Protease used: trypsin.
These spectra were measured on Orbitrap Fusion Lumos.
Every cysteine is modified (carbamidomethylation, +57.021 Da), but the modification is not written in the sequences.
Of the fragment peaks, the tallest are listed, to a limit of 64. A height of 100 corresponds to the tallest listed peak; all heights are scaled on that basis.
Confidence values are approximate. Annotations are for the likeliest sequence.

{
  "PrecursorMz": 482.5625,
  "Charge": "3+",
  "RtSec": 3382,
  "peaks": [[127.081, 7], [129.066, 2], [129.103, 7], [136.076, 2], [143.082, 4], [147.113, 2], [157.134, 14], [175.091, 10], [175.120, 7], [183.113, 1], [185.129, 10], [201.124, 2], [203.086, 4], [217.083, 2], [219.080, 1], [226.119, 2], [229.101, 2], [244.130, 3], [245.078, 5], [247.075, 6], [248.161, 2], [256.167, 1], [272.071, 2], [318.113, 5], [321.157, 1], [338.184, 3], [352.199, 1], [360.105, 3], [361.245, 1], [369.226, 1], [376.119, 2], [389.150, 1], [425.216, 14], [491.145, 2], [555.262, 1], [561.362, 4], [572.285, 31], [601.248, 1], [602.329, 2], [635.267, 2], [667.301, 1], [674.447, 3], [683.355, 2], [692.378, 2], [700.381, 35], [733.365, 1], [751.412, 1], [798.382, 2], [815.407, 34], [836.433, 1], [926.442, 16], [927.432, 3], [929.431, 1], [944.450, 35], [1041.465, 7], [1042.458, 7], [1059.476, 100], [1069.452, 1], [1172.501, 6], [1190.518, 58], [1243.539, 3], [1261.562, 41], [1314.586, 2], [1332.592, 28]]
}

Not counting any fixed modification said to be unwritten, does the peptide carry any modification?
None to report.

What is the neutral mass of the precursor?
Subtract 1.00728 from the m/z and multiply the result by 3: 1444.666 Da.

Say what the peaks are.
- y1 +R, 175.120
- y2 +Y, 338.184
- y3 +S, 425.216
- y4 +F, 572.285
- y5 +K, 700.381
- y6 +D, 815.407
- y7 +E, 944.450
- y8 +D, 1059.476
- y9 +M, 1190.518
- y10 +A, 1261.562
- y11 +A, 1332.592
- b2 +IA, 185.129
- b3 +A, 256.167
- y2-NH3, 321.157
- y4-NH3, 555.262
- y5-NH3, 683.355
- y6-NH3, 798.382
- y7-H2O, 926.442
- y7-NH3, 927.432
- y8-H2O, 1041.465
- y8-NH3, 1042.458
- y9-H2O, 1172.501
- y10-H2O, 1243.539
- y11-H2O, 1314.586
- a2, 157.134
- internal AA, 143.082
- internal AM-CO, 175.091
- internal AM, 203.086
- internal DE-CO, 217.083
- internal MD-CO, 219.080
- internal DK, 244.130
- internal DE, 245.078
- internal MD, 247.075
- internal AMD, 318.113
- internal DED, 360.105
- internal MDE, 376.119
- internal AAMD, 389.150
- internal MDED, 491.145
- Y immonium, 136.076

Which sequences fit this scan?
IAAMDEDKFSYR (99%)

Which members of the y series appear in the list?
y1, y2, y3, y4, y5, y6, y7, y8, y9, y10 and y11.

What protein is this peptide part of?
Uncharacterized protein (g.25368, A0A1B6EQF5, Cuerna arida), residues 40 to 51.

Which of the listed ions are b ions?
b2 and b3.

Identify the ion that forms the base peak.
The peak at m/z 1059.476 is the ion y8, which here means the last 8 residues (DEDKFSYR), charge 1+.